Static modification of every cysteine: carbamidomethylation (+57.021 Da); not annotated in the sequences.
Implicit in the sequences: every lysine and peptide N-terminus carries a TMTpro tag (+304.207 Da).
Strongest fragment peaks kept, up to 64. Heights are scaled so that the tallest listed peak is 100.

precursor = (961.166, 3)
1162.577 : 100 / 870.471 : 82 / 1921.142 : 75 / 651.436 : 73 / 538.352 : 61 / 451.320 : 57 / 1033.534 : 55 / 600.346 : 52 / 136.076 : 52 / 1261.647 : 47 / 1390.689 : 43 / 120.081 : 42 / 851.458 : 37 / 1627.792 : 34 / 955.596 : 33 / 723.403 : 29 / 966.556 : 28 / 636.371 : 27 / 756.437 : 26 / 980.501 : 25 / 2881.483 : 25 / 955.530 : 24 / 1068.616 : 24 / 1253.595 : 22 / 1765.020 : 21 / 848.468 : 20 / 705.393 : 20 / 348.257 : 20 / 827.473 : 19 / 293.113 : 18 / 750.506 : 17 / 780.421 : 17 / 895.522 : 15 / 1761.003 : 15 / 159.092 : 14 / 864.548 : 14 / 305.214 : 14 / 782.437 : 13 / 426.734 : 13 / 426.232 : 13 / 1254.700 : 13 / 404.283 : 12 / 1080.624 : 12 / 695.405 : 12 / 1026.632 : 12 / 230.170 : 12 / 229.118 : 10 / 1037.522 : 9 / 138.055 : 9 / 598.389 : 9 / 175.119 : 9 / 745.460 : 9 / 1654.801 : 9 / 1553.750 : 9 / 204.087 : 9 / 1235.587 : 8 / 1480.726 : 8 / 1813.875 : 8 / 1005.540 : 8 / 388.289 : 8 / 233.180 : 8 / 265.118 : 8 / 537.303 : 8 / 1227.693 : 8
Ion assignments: y1 +R at 175.119, y6 at 600.346, y8 +GV at 756.437, y9 +A at 827.473, y10 +Q at 955.530, y11 +I at 1068.616, y12 +W at 1254.700, b1 +V at 404.283, b4 +FND at 780.421, b5 +A at 851.458, b6 +E at 980.501, b7 +G at 1037.522, b9 +TD at 1253.595, b11 +IN at 1480.726, b12 +F at 1627.792, b13 +W at 1813.875, b9-H2O at 1235.587, prec at 2881.483, internal PGASL at 426.232, imm F at 120.081, imm W at 159.092, cleaved tag at 305.214
Candidate: VFNDAEGTDINFWIQAGVPGASLR, almost certain
Mods: only the fixed ones; Theoretical neutral mass: 2880.4731 Da; Explained intensity: 29%; Organism: Rattus norvegicus; Measured neutral mass: 2880.476 Da

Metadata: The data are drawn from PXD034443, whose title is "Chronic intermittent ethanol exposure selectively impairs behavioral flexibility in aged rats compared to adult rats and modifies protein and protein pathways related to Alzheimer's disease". The sample comes from Rattus norvegicus. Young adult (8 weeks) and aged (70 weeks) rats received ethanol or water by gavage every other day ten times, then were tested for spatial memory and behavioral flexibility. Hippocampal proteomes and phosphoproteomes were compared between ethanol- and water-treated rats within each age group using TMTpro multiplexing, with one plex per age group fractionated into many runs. The sample: material: hippocampus; time: aged (70 weeks old at start); tmt mix: ethanol gavage and water gavage rats; fraction: 6. Proteins were cut into peptides with trypsin. Tandem mass spectra were obtained on Q Exactive HF.